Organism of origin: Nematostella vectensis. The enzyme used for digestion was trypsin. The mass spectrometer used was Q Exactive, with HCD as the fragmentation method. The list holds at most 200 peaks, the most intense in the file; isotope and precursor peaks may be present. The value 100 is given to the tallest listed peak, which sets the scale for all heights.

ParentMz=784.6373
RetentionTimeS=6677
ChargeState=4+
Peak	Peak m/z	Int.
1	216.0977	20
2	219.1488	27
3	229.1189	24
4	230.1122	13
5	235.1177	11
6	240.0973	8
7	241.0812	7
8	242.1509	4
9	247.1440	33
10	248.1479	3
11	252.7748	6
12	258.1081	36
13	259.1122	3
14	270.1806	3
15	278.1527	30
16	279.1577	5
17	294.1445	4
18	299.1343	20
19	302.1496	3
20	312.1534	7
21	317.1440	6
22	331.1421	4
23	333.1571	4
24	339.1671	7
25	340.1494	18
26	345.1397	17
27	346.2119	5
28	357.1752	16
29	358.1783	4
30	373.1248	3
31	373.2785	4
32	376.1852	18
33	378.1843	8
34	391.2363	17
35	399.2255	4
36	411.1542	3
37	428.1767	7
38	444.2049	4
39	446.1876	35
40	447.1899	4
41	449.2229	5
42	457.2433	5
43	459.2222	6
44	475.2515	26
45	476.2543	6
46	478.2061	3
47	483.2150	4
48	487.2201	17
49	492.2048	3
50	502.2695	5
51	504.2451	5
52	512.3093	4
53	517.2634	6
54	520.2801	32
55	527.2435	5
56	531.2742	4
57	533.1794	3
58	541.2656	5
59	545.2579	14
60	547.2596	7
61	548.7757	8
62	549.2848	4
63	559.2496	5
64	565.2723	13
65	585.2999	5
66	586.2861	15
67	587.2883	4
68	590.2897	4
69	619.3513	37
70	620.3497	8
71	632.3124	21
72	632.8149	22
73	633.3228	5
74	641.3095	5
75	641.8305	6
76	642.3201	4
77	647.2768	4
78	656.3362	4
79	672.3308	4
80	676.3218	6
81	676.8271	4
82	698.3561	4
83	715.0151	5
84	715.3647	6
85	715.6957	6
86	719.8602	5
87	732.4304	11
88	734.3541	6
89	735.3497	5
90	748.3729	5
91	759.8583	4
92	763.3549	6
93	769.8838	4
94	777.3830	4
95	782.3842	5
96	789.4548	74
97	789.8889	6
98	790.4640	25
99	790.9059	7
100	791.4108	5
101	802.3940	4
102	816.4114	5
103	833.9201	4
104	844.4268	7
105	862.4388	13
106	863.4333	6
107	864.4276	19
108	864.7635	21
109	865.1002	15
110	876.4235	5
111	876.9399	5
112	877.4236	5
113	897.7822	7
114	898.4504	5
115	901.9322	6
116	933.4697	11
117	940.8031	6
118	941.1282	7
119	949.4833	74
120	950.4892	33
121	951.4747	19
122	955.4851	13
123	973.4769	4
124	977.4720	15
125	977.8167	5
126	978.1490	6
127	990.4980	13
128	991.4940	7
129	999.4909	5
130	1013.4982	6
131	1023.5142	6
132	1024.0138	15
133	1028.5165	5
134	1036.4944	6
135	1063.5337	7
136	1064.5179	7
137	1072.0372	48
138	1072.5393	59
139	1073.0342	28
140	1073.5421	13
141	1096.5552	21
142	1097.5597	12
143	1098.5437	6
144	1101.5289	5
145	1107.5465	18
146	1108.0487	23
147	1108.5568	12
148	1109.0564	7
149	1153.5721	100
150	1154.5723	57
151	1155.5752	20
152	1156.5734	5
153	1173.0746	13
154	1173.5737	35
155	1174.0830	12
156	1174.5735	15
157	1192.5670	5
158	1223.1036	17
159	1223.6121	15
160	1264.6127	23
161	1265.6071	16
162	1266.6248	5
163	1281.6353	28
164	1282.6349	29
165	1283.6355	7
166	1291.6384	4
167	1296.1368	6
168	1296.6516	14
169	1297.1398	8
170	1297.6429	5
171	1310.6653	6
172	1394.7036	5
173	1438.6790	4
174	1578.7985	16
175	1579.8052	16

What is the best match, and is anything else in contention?
TSQEVFVMAPHSKDPSIQGFC[Carbamidomethyl]GIVEIMK (99%)

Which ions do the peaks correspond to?
278.1527 → y2
391.2363 → y3
520.2801 → y4
619.3513 → y5
732.4304 → y6
789.4548 → y7
949.4833 → y8
475.2515 → y8^2+
1096.5552 → y9
548.7757 → y9^2+
1153.5721 → y10
1281.6353 → y11
641.3095 → y11^2+
1394.7036 → y12
1578.7985 → y14
789.8889 → y14^2+
1023.5142 → y18^2+
1072.0372 → y19^2+
715.0151 → y19^3+
1107.5465 → y20^2+
1173.0746 → y21^2+
782.3842 → y21^3+
1296.1368 → y23^2+
864.4276 → y23^3+
317.1440 → b3
446.1876 → b4
545.2579 → b5
502.2695 → y4-H2O
1264.6127 → y11-NH3
632.3124 → y11-H2O^2+
632.8149 → y11-NH3^2+
1063.5337 → y19-NH3^2+
1098.5437 → y20-H2O^2+
299.1343 → b3-H2O
428.1767 → b4-H2O
527.2435 → b5-H2O
517.2634 → a5
216.0977 → int SQ
219.1488 → int VF-CO
229.1189 → int EV
230.1122 → int QE-CO
235.1177 → int PH
240.0973 → int QE-H2O
242.1509 → int IQ
247.1440 → int VF
258.1081 → int QE
270.1806 → int GIV
331.1421 → int C[Carbamidomethyl]GI
333.1571 → int QGF
339.1671 → int QEV-H2O
345.1397 → int SQE
346.2119 → int VFV
357.1752 → int QEV
358.1783 → int EVF-H2O
376.1852 → int EVF
378.1843 → int FVM
399.2255 → int GIVE
444.2049 → int SQEV
449.2229 → int FVMA
504.2451 → int QEVF
565.2723 → int PHSKD
248.1479 → int VF M+1
259.1122 → int QE M+1
279.1577 → y2 M+1
447.1899 → b4 M+1
620.3497 → y5 M+1
790.4640 → y7 M+1
864.7635 → y23^3+ M+1
865.1002 → y23^3+ M+2
950.4892 → y8 M+1
1072.5393 → y19^2+ M+1
1073.0342 → y19^2+ M+2
1073.5421 → y19^2+ M+3
1097.5597 → y9 M+1
1108.0487 → y20^2+ M+1
1108.5568 → y20^2+ M+2
1109.0564 → y20^2+ M+3
1154.5723 → y10 M+1
1155.5752 → y10 M+2
1156.5734 → y10 M+3
1265.6071 → y11-NH3 M+1
1282.6349 → y11 M+1
1283.6355 → y11 M+2
1579.8052 → y14 M+1

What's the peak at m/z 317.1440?
The annotation at m/z 317.1440 is b3, which stands for the first 3 residues (TSQ), charge 1+.

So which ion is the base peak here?
The ion y10 gives the peak at m/z 1153.5721; it corresponds to the last 10 residues (GFCGIVEIMK), charge 1+.

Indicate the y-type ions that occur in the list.
y2, y3, y4, y5, y6, y7, y8, y9, y10, y11, y12, y14, y18, y19, y20, y21 and y23.

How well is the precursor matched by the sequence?
theoretical_mz=784.6383; error=-1.2 ppm.